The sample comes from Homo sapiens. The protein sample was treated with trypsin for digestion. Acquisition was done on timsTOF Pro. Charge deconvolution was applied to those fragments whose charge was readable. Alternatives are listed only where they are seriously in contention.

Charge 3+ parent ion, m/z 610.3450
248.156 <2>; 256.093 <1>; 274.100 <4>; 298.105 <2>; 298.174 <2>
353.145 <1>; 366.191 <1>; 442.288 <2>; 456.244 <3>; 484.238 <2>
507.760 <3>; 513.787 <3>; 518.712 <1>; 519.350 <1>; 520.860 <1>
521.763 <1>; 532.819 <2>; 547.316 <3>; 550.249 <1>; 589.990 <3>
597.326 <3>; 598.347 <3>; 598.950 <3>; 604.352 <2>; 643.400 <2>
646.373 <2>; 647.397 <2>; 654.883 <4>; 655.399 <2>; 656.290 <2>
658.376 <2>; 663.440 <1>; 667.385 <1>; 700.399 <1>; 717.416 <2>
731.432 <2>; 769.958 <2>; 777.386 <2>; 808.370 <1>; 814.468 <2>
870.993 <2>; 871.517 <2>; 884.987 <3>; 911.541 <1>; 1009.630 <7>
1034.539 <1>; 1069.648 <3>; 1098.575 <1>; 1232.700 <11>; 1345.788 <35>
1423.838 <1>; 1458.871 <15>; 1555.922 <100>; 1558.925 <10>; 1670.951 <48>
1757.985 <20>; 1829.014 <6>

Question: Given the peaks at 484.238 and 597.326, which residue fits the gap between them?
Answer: That is a gap of 113.088, so it matches leucine or isoleucine (L/I) (residue mass 113.084).

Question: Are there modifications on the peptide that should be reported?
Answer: No, nothing to report.

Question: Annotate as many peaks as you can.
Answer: 1555.922 is y14, 1670.951 is y15, 1345.788 is y12, 1757.985 is y16, 1458.871 is y13, 1232.700 is y11, 1829.014 is precursor, 274.100 is b3, 597.326 is b6, 456.244 is a5, 547.316 is y5, 1069.648 is y10, 484.238 is b5, 646.373 is y6, 870.993 is y16-NH3++, 769.958 is y14-NH3++, 717.416 is y7, 700.399 is y7-NH3, 256.093 is b3-H2O, 353.145 is b4-H2O

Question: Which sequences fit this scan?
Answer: ASDPILYRPVAVALDTK
Certainty: 0.99

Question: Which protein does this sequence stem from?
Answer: Pyruvate kinase PKM (PKM, P14618), residues 99 to 115.

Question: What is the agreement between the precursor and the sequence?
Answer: m/z (calc) = 610.3438; error = +2.0 ppm.

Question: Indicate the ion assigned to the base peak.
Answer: For m/z 1555.922, the assignment is y14: the last 14 residues (PILYRPVAVALDTK), charge 1+.